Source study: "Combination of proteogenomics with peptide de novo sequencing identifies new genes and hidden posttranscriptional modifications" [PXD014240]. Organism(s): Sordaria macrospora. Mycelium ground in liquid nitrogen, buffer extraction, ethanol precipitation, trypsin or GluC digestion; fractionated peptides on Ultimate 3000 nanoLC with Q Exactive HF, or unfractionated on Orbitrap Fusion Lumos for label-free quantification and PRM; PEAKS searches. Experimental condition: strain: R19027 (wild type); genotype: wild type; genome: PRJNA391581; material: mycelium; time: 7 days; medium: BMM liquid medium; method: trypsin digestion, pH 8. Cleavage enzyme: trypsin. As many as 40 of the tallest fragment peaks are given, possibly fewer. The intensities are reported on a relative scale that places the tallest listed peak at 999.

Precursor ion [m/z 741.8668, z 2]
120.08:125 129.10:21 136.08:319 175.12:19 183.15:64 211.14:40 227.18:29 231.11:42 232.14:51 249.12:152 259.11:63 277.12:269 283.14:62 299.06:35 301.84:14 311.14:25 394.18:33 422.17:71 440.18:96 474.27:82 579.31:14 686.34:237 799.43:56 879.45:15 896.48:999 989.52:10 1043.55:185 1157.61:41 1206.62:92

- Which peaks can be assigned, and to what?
  120.08 imm. F
136.08 imm. Y
175.12 y1
183.15 internal PL-CO
211.14 internal PL
232.14 y2
249.12 a2
259.11 b2-H2O
277.12 b2
283.14 internal FY-CO
311.14 internal FY
422.17 b3-H2O
440.18 b3
474.27 y4
686.34 y6
799.43 y7
879.45 y8-NH3
896.48 y8
1043.55 y9
1206.62 y10

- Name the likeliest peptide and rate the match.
  EFYFPLPDIEGR, probability 0.99

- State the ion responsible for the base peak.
  Ion y8 is the peak at m/z 896.48: the last 8 residues (PLPDIEGR), charge 1+.

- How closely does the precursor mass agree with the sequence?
  The theoretical value, m/z 741.8668, yields a relative error of 0.0 ppm.

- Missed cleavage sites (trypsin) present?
  No.

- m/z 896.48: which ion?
  The ion observed at m/z 896.48 is y8. It represents the last 8 residues (PLPDIEGR), charge 1+.